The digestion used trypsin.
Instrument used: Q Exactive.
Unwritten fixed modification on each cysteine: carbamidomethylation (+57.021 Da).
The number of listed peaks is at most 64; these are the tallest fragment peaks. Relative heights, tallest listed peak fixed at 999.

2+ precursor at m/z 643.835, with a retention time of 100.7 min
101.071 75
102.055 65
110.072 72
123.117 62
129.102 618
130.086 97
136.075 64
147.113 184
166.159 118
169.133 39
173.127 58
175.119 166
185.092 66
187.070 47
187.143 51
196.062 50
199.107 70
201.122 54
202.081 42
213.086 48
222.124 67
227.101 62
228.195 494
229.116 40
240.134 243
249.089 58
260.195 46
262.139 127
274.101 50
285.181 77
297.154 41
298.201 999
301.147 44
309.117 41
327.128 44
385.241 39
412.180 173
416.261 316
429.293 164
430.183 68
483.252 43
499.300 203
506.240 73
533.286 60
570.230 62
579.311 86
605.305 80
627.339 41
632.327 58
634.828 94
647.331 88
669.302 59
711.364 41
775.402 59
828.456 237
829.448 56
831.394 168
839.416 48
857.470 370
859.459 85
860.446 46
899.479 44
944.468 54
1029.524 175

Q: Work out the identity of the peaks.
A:
102.055 → a1
129.102 → y1-H2O
130.086 → y1-NH3
147.113 → y1
240.134 → b2-H2O
262.139 → y2
297.154 → b3-H2O
301.147 → internal-KGD
412.180 → b4-H2O
483.252 → internal-PLNSA
533.286 → y5
579.311 → y11(2+)
634.828 → parent-H2O(2+)
647.331 → y6
857.470 → y8
1029.524 → y10

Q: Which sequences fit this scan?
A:
1. EKGDPLNSAIDK (prob. 0.99)

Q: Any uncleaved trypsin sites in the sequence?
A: Cleavage did not occur after K2; the total is 1.